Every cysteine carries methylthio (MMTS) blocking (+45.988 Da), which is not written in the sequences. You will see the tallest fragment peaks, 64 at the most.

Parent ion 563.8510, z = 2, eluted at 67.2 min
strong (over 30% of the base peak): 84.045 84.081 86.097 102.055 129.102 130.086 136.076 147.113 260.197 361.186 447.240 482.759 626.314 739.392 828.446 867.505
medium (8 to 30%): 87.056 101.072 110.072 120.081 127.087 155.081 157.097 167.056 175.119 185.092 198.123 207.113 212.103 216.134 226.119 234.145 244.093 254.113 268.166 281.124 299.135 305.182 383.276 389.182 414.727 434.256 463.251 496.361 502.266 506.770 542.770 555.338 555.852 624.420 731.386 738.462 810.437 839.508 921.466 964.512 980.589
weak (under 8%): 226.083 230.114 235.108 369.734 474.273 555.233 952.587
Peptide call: RLLLQNELK
Confidence: very strong
Chemical formula: C50H91N15O14
Precursor error: +0.4 ppm
Explained intensity: 46%
Bond coverage: 6 of 8
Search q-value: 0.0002
Source protein: Rho-associated protein kinase 1 (ROCK1, Q13464)
Residues: 783-791
Taxon: Homo sapiens
Order not fixed by the main ion series: R1-L3
Peaks accounted for: 84.045: imm E-H2O | 84.081: imm K-NH3 | 86.097: imm L/I | 87.056: imm N | 101.072: imm Q | 102.055: imm E | 129.102: y1-H2O | 130.086: y1-NH3 | 147.113: y1 | 260.197: y2 | 369.734: b6++ | 383.276: b3 | 434.256: b7++ | 496.361: b4 | 555.338: precursor-NH3++ | 624.420: b5 | 738.462: b6 | 839.508: a7 | 867.505: b7 | 952.587: y8-H2O | 980.589: b8

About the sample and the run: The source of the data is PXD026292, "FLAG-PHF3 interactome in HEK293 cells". Taxonomy: Homo sapiens. The study identifies PHF3 as a reader of the phosphorylated RNA polymerase II C-terminal domain and a regulator of transcription and mRNA stability. This dataset maps the PHF3 interactome: FLAG-tagged PHF3 was transiently expressed in HEK293T cells and immunoprecipitated with anti-FLAG beads, with empty-vector immunoprecipitations as controls, across several independent experiments. Experimental condition: strain: HEK293T; material: cells (anti-FLAG immunoprecipitate); treatment: empty vector control; time: 48 h after transfection; extract: glycine eluate, trypsin digest. The protease used was trypsin. Precursors were fragmented using HCD; instrument: Q Exactive.